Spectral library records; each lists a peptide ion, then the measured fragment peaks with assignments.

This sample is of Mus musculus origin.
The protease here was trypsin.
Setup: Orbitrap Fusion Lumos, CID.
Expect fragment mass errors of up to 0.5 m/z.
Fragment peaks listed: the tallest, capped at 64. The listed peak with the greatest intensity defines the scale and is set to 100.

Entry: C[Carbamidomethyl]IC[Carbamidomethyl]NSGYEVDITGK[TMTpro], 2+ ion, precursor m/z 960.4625
434.15 5 b3
451.26 13 y1
474.19 5
504.20 5
507.17 6
508.51 37 y2
548.24 4 b4
601.15 4
608.33 5
608.79 4
609.36 68 y3
610.18 4 y3 isotope
618.20 5 b5-NH3
635.18 9 b5
674.94 4
709.79 5
721.42 4
722.46 31 y4
733.31 5
810.33 4
815.21 7
822.52 5
823.90 20 y12 2+
836.40 5
836.92 5
837.67 100 y5
846.47 6
855.26 6 b7
907.04 7
925.68 4
933.87 7
934.52 6
935.61 5
936.55 50 y6
942.71 26
943.55 20
948.36 6
949.44 4
951.32 7
984.44 5 b8
1038.46 4
1063.89 5
1065.64 56 y7
1066.61 19 y7 isotope
1083.45 14 b9
1098.07 6
1116.19 5
1157.01 4
1181.47 5 b10-NH3
1182.50 6
1183.44 5
1198.45 12 b10
1228.69 13 y8
1276.61 4
1285.79 32 y9
1293.62 7 b11-H2O
1294.56 13 b11-NH3
1311.69 25 b11
1372.81 12 y10
1394.64 8 b12-H2O
1395.61 9 b12-NH3
1412.56 20 b12
1486.72 10 y11
1646.76 5 y12
Posterior probability: 0.99